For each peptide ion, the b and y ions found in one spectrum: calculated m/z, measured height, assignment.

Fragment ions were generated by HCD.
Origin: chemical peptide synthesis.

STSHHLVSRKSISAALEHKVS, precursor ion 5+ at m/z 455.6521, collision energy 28
106.05 100 y(1)
189.09 21 b(2)
205.12 5 y(2)
235.64 24 y(4)^2
300.16 16 y(5)^2
332.16 5 b(6)^2
333.21 19 y(3)
356.70 25 y(6)^2
392.22 31 y(7)^2
413.18 5 b(4)
445.25 14 b(12)^3
470.27 59 y(4)
474.26 8 b(13)^3
497.94 7 b(14)^3
504.95 15 y(14)^3
521.62 21 b(15)^3
537.98 20 y(15)^3
559.31 18 b(16)^3
567.31 10 b(10)^2
571.31 6 y(11)^2
575.67 12 y(16)^3
599.31 46 y(5)
602.33 11 b(17)^3
621.36 38 y(17)^3
667.37 15 b(12)^2
712.40 13 y(6)
781.92 12 b(15)^2

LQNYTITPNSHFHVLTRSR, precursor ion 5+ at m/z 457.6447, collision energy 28
175.12 3 y(1)
242.15 9 b(2)
356.19 7 b(3)
366.23 1 y(6)^2
384.88 2 y(9)^3
413.90 3 y(10)^3
434.76 4 y(7)^2
451.91 13 y(11)^3
484.26 100 y(12)^3
508.29 8 y(8)^2
517.94 40 y(13)^3
519.26 7 b(4)
576.82 7 y(9)^2
589.31 2 b(15)^3
620.34 19 y(10)^2
677.36 22 y(11)^2
725.89 18 y(12)^2
733.39 3 b(6)
776.41 2 y(13)^2

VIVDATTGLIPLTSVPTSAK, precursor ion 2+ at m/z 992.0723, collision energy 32
147.11 5 y(1)
213.16 26 b(2)
305.18 5 y(3)
312.23 3 b(3)
406.23 3 y(4)
427.26 8 b(4)
498.29 12 b(5)
503.28 100 y(5)
599.34 3 b(6)
602.35 8 y(6)
689.38 8 y(7)
757.41 9 b(8)
790.43 8 y(8)
836.46 2 y(17)^2
870.49 8 b(9)
903.51 4 y(9)
1000.57 100 y(10)
1113.65 21 y(11)
1226.74 5 y(12)
1283.76 16 y(13)
1384.80 13 y(14)
1485.85 8 y(15)
1671.92 3 y(17)

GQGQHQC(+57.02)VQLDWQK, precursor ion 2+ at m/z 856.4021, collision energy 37
147.11 70 y(1)
186.09 98 b(2)
275.17 56 y(2)
461.25 100 y(3)
508.23 88 b(5)
512.22 14 b(9)^2
576.28 59 y(4)
636.28 87 b(6)
671.32 18 y(10)^2
689.36 18 y(5)
796.32 66 b(7)
817.42 16 y(6)
895.38 78 b(8)
1023.44 79 b(9)
1076.52 37 y(8)
1136.53 45 b(10)
1204.58 19 y(9)
1251.55 79 b(11)

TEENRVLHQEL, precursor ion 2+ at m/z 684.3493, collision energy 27
132.10 7 y(1)
231.10 4 b(2)
261.14 3 y(2)
389.20 21 y(3)
490.25 20 b(8)^2
526.26 35 y(4)
554.28 71 b(9)^2
569.30 11 y(9)^2
618.80 100 b(10)^2
630.28 7 b(5)
633.83 3 y(10)^2
639.35 12 y(5)
729.35 13 b(6)
842.44 52 b(7)
979.50 72 b(8)
1008.56 5 y(8)
1107.55 5 b(9)
1137.60 8 y(9)

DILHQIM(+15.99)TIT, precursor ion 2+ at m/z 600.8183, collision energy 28
120.07 30 y(1)
229.12 18 b(2)
233.15 20 y(2)
342.20 4 b(3)
360.71 4 b(6)^2
434.22 73 b(7)^2
479.26 8 b(4)
481.23 4 y(4)
484.75 99 b(8)^2
541.29 4 b(9)^2
594.32 2 y(5)
607.32 18 b(5)
720.40 43 b(6)
722.38 9 y(6)
859.43 1 y(7)
867.44 57 b(7)
968.49 100 b(8)
972.52 2 y(8)
1081.57 6 b(9)

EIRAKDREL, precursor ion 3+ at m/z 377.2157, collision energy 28
132.10 8 y(1)
243.13 7 b(2)
299.69 3 b(5)^2
330.69 5 y(5)^2
357.20 3 b(6)^2
366.21 5 y(6)^2
399.24 5 b(3)
417.25 27 y(3)
435.25 18 b(7)^2
444.26 58 y(7)^2
470.27 3 b(4)
499.77 79 b(8)^2
500.80 55 y(8)^2
532.27 100 y(4)
660.37 8 y(5)
731.40 4 y(6)